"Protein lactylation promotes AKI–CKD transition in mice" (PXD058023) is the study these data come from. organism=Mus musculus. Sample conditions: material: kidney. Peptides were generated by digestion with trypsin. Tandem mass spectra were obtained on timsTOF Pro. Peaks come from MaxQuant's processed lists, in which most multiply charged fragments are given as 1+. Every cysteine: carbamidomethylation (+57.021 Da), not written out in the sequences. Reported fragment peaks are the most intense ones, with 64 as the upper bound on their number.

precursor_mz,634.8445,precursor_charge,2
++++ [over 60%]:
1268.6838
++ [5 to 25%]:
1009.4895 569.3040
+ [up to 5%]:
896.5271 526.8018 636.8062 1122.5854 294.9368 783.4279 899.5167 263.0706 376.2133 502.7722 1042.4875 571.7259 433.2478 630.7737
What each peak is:
569.30,y5
783.43,y6
896.53,y7
1009.49,b9
1122.59,b10
1268.68,parent
Top candidate: SGEVIK(hib)HGDLK, weak, 40%
Neutral mass: 1267.674 Da